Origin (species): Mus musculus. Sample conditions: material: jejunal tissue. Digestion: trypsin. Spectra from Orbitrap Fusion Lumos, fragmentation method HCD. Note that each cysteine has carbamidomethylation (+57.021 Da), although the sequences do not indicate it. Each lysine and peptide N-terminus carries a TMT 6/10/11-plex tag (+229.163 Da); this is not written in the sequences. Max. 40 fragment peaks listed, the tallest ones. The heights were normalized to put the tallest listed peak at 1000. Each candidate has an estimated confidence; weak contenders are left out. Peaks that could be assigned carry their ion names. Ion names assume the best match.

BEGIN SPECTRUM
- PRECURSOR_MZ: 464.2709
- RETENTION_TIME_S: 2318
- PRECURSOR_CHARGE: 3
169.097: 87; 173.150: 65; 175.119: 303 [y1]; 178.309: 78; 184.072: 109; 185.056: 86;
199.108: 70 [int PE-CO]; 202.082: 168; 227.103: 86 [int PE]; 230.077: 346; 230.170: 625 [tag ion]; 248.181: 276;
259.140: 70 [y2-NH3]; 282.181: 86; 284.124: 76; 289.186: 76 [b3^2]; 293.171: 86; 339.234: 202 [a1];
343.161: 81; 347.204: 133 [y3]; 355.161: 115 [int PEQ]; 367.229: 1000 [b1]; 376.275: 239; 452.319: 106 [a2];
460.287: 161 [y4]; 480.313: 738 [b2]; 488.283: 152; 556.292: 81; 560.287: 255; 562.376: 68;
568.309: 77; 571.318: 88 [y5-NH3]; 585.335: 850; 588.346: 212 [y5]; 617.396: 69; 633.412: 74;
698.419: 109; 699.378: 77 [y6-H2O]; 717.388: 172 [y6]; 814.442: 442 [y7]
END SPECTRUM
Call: HLPPEQLATR
Probability correct: 99%
Alternatives: nothing close
Mods: only the fixed ones
Calculated mass: 1389.7931 Da
Precursor error: -1.6 ppm
Cleavages seen: 8 of 9
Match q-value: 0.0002
From protein: Succinate dehydrogenase [ubiquinone] flavoprotein subunit, mitochondrial (Sdha, Q8K2B3)
Protein positions: 370-379
Neutral mass: 1389.791 Da
Peptide ends: one end was not made by the enzyme
Residues the ladder does not order: A8-T9